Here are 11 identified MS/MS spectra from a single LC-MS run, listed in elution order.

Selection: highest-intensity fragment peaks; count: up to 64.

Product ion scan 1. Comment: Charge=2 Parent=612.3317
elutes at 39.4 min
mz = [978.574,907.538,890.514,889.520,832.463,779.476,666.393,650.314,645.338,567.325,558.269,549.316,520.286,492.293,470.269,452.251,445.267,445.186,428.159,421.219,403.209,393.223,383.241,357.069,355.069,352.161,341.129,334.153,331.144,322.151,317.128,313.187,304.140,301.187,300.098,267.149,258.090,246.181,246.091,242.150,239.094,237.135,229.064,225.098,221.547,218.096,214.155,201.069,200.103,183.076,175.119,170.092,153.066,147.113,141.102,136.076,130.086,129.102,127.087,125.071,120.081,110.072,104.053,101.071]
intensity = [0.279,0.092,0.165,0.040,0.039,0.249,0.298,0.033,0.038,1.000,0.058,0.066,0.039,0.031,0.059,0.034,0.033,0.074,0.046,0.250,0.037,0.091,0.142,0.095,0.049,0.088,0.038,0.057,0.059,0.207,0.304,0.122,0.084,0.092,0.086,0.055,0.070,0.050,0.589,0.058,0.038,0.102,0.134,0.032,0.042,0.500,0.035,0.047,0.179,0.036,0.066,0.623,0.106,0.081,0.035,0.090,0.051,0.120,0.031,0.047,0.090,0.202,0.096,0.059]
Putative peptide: NMAQLVPSHVK
Assignment confidence: 99%
Modified residues: none
Calculated monoisotopic mass: 1222.6492 Da
From protein: Epoxide hydrolase 1 (EPHX1, P07099)
Peak identities: 567.325: y5, 246.091: b2, 218.096: a2, 317.128: b3, 666.393: y6, 978.574: y9, 421.219: VPSH internal, 779.476: y7, 322.151: PSH internal, 110.072: immonium H, 200.103: AQ internal, 890.514: y8-NH3, 383.241: y3, 229.064: b2-NH3, 313.187: AQL internal, 129.102: y1-H2O, 237.135: HV internal, 104.053: immonium M, 907.538: y8, 300.098: b3-NH3, 304.140: PSH-H2O internal, 147.113: y1, 445.186: b4, 549.316: y5-H2O, 101.071: immonium Q, 331.144: MAQ internal, 470.269: y4, 242.150: QL internal, 558.269: b5, 130.086: y1-NH3, 246.181: y2, 428.159: b4-NH3, 889.520: y8-H2O, 214.155: QL-CO internal, 445.267: y8-H2O^2, 225.098: SH internal

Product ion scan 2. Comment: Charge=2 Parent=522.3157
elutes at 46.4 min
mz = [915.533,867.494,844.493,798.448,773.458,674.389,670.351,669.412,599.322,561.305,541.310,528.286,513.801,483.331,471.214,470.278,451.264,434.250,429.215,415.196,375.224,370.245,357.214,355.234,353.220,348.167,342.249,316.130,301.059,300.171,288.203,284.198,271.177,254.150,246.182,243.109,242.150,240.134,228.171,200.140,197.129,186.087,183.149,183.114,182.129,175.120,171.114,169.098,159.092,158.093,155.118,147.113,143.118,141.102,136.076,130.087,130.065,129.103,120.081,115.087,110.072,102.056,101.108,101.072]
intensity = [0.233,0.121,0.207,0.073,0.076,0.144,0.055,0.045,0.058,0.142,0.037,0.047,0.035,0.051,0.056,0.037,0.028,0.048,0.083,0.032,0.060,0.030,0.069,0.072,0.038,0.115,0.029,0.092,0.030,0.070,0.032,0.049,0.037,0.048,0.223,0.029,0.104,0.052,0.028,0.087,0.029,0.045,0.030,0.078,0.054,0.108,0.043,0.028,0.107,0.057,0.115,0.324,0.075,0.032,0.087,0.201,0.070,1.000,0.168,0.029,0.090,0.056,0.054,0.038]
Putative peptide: KAAVLWEVK
Assignment confidence: 99%
Modified residues: none
Calculated monoisotopic mass: 1042.6175 Da
From protein: All-trans-retinol dehydrogenase [NAD(+)] ADH1B (ADH1B, P00325)
Peak identities: 129.103: y1-H2O, 147.113: y1, 915.533: y8, 246.182: y2, 844.493: y7, 130.087: y1-NH3, 674.389: y5, 561.305: y4, 159.092: immonium W, 242.150: AAV internal, 316.130: WE internal, 200.140: b2, 429.215: LWE internal, 183.114: b2-NH3, 773.458: y6, 143.118: AV-CO internal, 798.448: b7, 355.234: AAVL internal, 300.171: LW internal, 357.214: y3-H2O, 375.224: y3, 102.056: immonium E, 101.108: a1, 182.129: b2-H2O, 483.331: b5, 284.198: AVL internal, 254.150: b3-NH3, 528.286: VLWE internal, 669.412: b6, 171.114: AV internal, 353.220: b4-NH3, 470.278: AVLW internal, 271.177: b3, 513.801: precursor-NH3^2, 415.196: WEV internal, 370.245: b4, 342.249: a4, 228.171: y2-H2O

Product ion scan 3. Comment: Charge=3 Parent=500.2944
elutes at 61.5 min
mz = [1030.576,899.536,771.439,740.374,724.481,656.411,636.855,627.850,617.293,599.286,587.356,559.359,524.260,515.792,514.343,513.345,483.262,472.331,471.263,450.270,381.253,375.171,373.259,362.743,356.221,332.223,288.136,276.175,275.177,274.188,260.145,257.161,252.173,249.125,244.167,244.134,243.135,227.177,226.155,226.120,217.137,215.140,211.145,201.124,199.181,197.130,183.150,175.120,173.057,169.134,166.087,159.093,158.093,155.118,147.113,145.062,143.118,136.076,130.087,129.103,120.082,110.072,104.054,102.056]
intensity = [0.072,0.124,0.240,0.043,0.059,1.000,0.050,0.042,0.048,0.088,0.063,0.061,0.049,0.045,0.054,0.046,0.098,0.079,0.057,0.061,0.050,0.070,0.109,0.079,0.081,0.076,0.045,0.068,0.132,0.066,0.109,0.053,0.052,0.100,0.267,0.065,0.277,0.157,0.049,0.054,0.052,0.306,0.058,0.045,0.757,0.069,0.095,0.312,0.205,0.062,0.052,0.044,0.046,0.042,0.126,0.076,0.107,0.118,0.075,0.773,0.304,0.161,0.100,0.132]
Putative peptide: LIELMKDPSVVVR
Assignment confidence: 99%
Modified residues: none
Calculated monoisotopic mass: 1497.8589 Da
From protein: Importin subunit beta-1 (KPNB1, Q14974)
Peak identities: 656.411: y6, 199.181: a2, 175.120: y1, 215.140: IE-CO internal, 243.135: IE internal, 771.439: y7, 227.177: b2, 102.056: immonium E, 899.536: y8, 260.145: MK internal, 373.259: y3, 104.054: immonium M, 356.221: b3, 472.331: y4, 1030.576: y9, 375.171: MKD internal, 274.188: y2, 559.359: y5, 450.270: y8^2, 257.161: y2-NH3, 636.855: y11^2, 158.093: y1-NH3, 515.792: y9^2, 627.850: y11-H2O^2

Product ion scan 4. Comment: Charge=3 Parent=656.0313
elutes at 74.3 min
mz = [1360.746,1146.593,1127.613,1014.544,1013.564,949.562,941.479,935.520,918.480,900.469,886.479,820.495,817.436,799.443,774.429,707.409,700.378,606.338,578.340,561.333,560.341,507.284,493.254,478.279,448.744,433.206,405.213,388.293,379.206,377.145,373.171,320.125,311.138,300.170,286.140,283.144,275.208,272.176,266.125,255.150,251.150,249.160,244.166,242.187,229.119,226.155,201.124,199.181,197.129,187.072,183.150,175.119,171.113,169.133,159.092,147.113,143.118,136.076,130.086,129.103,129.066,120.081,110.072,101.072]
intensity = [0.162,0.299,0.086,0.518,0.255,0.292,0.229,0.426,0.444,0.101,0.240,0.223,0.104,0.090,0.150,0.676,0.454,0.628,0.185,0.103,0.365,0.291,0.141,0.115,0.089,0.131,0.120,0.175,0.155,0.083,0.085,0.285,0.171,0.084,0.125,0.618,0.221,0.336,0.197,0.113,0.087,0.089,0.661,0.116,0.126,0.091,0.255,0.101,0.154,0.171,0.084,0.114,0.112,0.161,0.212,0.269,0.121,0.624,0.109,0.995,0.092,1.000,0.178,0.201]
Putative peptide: GAVGAHLPASGLDIFGDLKK
Assignment confidence: 99%
Modified residues: none
Calculated monoisotopic mass: 1965.0684 Da
From protein: Signal peptidase complex catalytic subunit SEC11C (SEC11C, Q9BY50)
Peak identities: 120.081: immonium F, 129.103: y1-H2O, 707.409: y6, 606.338: b7, 918.480: b11, 935.520: y8, 560.341: y5, 1146.593: b13, 507.284: b12-H2O^2, 320.125: FGD internal, 147.113: y1, 201.124: LD-CO internal, 1013.564: b12-H2O, 820.495: y7, 275.208: y2, 101.072: a2, 266.125: GAH internal, 578.340: a7, 110.072: immonium H, 388.293: y3, 1360.746: y13, 774.429: b9, 493.254: b6, 433.206: DIFG internal, 229.119: LD internal, 286.140: GLD internal, 143.118: AV-CO internal, 242.187: LK internal, 171.113: AV internal, 130.086: y1-NH3, 900.469: b11-H2O, 129.066: b2, 251.150: HL internal, 373.171: SGLD internal

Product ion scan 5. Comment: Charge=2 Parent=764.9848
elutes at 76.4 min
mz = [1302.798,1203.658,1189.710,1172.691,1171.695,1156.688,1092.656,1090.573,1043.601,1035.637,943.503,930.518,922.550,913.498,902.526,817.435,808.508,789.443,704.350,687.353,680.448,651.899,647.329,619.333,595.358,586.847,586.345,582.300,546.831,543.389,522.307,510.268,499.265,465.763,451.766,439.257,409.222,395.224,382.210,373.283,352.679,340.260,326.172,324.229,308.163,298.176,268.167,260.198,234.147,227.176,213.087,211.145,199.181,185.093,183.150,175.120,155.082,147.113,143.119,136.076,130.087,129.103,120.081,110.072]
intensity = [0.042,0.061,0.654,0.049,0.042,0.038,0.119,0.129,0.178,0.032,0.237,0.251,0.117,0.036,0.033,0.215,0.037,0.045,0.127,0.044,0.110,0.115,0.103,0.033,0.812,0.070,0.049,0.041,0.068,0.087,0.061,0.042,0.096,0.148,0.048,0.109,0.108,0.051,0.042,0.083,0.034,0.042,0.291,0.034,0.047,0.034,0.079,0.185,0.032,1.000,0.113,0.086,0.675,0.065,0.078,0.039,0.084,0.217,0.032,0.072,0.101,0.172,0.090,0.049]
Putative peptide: LLLPGLNQHGIILK
Assignment confidence: 99%
Modified residues: none
Calculated monoisotopic mass: 1527.9501 Da
From protein: ADP-ribosylation factor-like protein 6-interacting protein 1 (ARL6IP1, Q15041)
Peak identities: 227.176: b2, 595.358: y11^2, 199.181: a2, 1189.710: y11, 147.113: y1, 260.198: y2, 1043.601: b10, 129.103: y1-H2O, 1092.656: y10, 922.550: y8, 651.899: y12^2, 680.448: y6, 647.329: PGLNQH internal, 130.087: y1-NH3, 543.389: y5, 211.145: LP internal, 155.082: PG internal, 373.283: y3, 268.167: LPG internal, 183.150: LP-CO internal, 586.847: y11-NH3^2, 546.831: y10^2, 522.307: b10^2, 1172.691: y11-NH3, 110.072: immonium H, 1302.798: y12, 510.268: PGLNQ internal, 382.210: PGLN internal, 340.260: b3, 1156.688: b11, 808.508: y7, 324.229: LLP internal, 1035.637: y9

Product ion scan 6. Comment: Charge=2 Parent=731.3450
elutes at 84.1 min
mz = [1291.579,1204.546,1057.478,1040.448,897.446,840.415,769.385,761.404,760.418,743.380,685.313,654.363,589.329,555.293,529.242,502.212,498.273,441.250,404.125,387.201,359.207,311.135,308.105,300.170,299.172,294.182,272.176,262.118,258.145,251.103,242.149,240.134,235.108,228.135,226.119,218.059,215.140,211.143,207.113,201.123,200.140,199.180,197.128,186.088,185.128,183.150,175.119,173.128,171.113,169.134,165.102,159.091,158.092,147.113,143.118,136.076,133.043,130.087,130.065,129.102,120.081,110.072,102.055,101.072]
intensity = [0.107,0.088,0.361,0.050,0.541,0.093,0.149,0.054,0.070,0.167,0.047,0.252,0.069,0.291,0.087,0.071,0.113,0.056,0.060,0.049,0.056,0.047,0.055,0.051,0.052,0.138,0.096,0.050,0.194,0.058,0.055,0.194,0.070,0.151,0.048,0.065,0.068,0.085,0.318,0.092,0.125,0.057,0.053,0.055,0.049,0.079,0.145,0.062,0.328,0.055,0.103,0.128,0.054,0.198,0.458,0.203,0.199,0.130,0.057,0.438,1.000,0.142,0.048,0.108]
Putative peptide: GLSFC[+57.0215]GADVGGFFK
Assignment confidence: 99%
Modified residues: carbamidomethylation on C5
Calculated monoisotopic mass: 1460.6758 Da
From protein: Neutral alpha-glucosidase AB (GANAB, Q14697)
Peak identities: 120.081: immonium F, 897.446: y9, 143.118: a2, 129.102: y1-H2O, 1057.478: y10, 171.113: b2, 207.113: SF-CO internal, 555.293: y5, 654.363: y6, 133.043: immonium C(cam), 147.113: y1, 240.134: b3-H2O, 258.145: b3, 769.385: y7, 294.182: y2, 130.087: y1-NH3, 498.273: y4, 1291.579: y12, 201.123: LS internal, 1204.546: y11, 529.242: y10^2, 235.108: SF internal, 218.059: C[+57.0215]G internal, 173.128: LS-CO internal, 404.125: C[+57.0215]GAD internal, 441.250: y3, 308.105: FC[+57.0215] internal, 1040.448: y10-NH3, 262.118: GGF internal, 387.201: b4-H2O

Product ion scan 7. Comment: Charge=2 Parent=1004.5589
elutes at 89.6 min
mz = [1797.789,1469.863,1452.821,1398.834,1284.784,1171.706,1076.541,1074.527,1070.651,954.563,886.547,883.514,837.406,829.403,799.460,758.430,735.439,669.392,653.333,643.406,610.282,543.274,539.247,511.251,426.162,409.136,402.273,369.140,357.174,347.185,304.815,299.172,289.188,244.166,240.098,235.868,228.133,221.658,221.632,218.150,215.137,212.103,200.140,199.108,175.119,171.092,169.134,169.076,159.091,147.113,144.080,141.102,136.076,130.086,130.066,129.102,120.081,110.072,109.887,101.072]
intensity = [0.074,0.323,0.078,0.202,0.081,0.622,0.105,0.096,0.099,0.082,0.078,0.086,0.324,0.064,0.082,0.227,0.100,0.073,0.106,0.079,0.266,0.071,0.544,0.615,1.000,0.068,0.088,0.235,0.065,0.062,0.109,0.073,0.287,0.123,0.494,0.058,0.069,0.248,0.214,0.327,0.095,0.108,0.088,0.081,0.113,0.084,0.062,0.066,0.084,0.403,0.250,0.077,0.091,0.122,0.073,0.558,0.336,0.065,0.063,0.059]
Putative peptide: [-17.0265]-QQEGIANITALKDQLLAAK
Assignment confidence: 99%
Modified residues: cyclisation to pyroglutamate on the N-terminus
Calculated monoisotopic mass: 2007.1001 Da
From protein: Spectrin alpha chain, non-erythrocytic 1 (SPTAN1, Q13813)
Peak identities: 426.162: b4, 1171.706: y11, 511.251: a5, 129.102: y1-H2O, 539.247: b5, 240.098: b2, 147.113: y1, 218.150: y2, 837.406: b8, 1469.863: y14, 289.188: y3, 610.282: b6, 369.140: b3, 1398.834: y13, 130.086: y1-NH3, 212.103: a2, 735.439: y14^2, 1070.651: y10, 215.137: IT internal, 200.140: y2-H2O, 402.273: y4, 1284.784: y12, 643.406: y6, 886.547: y8, 299.172: IAN internal, 228.133: NI internal, 409.136: b4-NH3, 357.174: DQL internal, 101.072: immonium Q

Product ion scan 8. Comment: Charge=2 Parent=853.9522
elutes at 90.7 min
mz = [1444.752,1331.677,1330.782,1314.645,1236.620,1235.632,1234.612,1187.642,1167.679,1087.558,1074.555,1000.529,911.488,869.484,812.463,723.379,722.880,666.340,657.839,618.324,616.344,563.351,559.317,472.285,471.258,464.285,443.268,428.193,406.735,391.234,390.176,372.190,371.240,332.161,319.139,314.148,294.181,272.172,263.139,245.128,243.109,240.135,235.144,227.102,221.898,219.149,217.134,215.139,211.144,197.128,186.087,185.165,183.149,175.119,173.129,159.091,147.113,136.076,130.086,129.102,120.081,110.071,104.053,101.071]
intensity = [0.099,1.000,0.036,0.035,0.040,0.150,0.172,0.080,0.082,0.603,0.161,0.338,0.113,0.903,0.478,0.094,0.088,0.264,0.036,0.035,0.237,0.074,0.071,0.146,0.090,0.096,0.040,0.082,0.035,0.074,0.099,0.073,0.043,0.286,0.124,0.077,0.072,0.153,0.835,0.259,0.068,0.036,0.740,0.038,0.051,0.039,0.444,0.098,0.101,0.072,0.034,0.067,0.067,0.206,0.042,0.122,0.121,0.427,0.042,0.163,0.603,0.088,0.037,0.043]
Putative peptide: YVLPFSMGPVGSPLSR
Assignment confidence: 99%
Modified residues: none
Calculated monoisotopic mass: 1705.8862 Da
From protein: Phosphoenolpyruvate carboxykinase [GTP], mitochondrial (PCK2, Q16822)
Peak identities: 1331.677: y13, 869.484: y9, 263.139: b2, 235.144: a2, 120.081: immonium F, 1087.558: y11, 812.463: y8, 136.076: immonium Y, 1000.529: y10, 332.161: PFS internal, 666.340: y13^2, 245.128: b2-H2O, 616.344: y6, 175.119: y1, 1234.612: y12, 1235.632: b12, 472.285: y4, 211.144: LP internal, 1444.752: y14, 723.379: y14^2 iso1, 722.880: y14^2, 314.148: PFS-H2O internal, 197.128: PV internal, 559.317: y5, 183.149: LP-CO internal, 104.053: immonium M, 657.839: y13-NH3^2, 406.735: y8^2, 1314.645: b13-H2O

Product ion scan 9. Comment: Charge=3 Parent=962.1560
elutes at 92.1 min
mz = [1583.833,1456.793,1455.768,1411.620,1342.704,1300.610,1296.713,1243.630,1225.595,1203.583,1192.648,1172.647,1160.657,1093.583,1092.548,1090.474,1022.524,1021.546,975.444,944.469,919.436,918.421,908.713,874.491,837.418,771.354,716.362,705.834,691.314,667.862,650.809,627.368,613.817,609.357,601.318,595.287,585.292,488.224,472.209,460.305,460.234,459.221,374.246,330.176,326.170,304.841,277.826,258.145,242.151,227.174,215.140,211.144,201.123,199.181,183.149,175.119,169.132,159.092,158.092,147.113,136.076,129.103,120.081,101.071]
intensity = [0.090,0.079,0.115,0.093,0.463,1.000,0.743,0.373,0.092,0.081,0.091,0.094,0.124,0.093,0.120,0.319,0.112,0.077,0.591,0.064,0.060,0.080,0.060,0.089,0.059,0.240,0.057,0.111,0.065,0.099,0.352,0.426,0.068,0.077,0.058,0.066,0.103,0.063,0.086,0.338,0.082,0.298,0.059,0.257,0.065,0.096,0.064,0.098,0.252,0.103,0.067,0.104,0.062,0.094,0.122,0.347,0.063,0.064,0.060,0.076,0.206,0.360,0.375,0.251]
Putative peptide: LLFLTHGESSTGVLQPLDGFGELC[+57.0215]HR at M+1
Assignment confidence: 90%
Modified residues: carbamidomethylation on C24
Calculated monoisotopic mass: 2882.4385 Da
From protein: Alanine--glyoxylate aminotransferase (AGXT, P21549)
Peak identities: 1300.610: y11, 975.444: y8, 1342.704: b13, 120.081: immonium F, 1243.630: b12, 650.809: y11^2, 175.119: y1, 1090.474: y9, 242.151: LQ internal, 101.071: immonium Q, 771.354: y6, 183.149: PL-CO internal, 1455.768: b14, 705.834: y12-H2O^2, 211.144: PL internal, 585.292: y4, 227.174: b2, 258.145: TGV internal, 199.181: a2, 1583.833: b15, 472.209: y3, 918.421: y7, 215.140: LT internal, 326.170: PLD internal, 488.224: y8^2, 158.092: y1-NH3, 374.246: b3

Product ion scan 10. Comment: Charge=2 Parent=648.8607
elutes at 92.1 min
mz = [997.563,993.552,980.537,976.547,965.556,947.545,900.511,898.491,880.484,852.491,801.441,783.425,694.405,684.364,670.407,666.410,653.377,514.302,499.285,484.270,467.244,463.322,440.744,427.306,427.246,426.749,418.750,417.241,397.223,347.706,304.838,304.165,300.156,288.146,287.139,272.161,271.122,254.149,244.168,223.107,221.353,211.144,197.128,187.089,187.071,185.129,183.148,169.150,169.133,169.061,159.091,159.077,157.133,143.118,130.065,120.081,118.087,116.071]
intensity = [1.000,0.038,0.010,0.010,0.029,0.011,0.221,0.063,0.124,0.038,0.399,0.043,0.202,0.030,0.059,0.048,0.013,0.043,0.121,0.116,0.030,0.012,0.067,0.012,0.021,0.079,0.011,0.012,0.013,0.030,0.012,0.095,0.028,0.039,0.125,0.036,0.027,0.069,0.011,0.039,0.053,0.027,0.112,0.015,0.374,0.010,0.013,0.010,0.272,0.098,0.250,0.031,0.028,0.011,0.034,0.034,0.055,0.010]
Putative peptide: EGIPVMRPLWV
Assignment confidence: 99%
Modified residues: none
Calculated monoisotopic mass: 1295.7060 Da
From protein: Neutral alpha-glucosidase AB (GANAB, Q14697)
Peak identities: 997.563: y8, 801.441: y6, 187.071: b2, 169.133: PV-CO internal, 159.091: immonium W, 900.511: y7, 694.405: PVMRPL internal, 880.484: b8, 499.285: y8^2, 484.270: PVMR internal, 197.128: PV internal, 169.061: b2-H2O, 304.165: y2, 440.744: b8^2, 670.407: y5, 118.087: y1, 514.302: y4, 783.425: b7, 288.146: MR internal, 993.552: b9, 272.161: a3, 159.077: a2, 965.556: a9, 300.156: b3, 211.144: IP internal, 397.223: PLW internal, 653.377: y5-NH3, 183.148: IP-CO internal, 980.537: y8-NH3

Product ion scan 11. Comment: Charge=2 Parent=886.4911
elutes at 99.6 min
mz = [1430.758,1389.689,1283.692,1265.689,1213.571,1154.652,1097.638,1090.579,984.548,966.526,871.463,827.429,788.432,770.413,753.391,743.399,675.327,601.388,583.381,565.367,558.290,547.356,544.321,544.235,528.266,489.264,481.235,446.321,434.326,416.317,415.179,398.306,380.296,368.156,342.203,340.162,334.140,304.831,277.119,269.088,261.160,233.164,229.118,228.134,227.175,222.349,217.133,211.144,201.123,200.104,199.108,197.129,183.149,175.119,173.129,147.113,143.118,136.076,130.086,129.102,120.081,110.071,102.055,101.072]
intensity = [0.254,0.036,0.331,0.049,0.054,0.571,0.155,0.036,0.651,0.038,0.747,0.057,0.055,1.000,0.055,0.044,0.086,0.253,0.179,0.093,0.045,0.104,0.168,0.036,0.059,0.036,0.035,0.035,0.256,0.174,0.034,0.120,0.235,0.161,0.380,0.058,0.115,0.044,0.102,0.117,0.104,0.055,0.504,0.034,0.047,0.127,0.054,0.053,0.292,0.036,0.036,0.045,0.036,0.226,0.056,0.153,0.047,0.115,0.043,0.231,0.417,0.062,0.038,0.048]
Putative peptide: DLLFEGLLTPEGAQIR
Assignment confidence: 90%
Modified residues: none
Calculated monoisotopic mass: 1770.9516 Da
From protein: Spectrin alpha chain, erythrocytic 1 (SPTA1, P02549)
Peak identities: 770.413: y7, 871.463: y8, 984.548: y9, 1154.652: y11, 229.118: b2, 120.081: immonium F, 342.203: b3, 1283.692: y12, 201.123: a2, 1430.758: y13, 175.119: y1, 544.321: y5, 1097.638: y10, 334.140: FEG internal, 261.160: LF internal, 277.119: FE internal, 675.327: b6, 233.164: LF-CO internal, 753.391: y7-NH3, 1265.689: y12-H2O, 101.072: immonium Q, 227.175: LL internal, 966.526: y9-H2O, 102.055: immonium E, 200.104: AQ internal, 199.108: TP internal, 489.264: b4

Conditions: Derived from Homo sapiens. Triton X-100/TBS protein extraction, ProteoMiner low-abundance protein enrichment, tryptic digestion, peptide fractionation; LC-MS/MS on Q Exactive HF with PRM verification. Sample details: material: liver tissue; method: LC-MS/MS, Q Exactive HF. Fragmentation was carried out by HCD.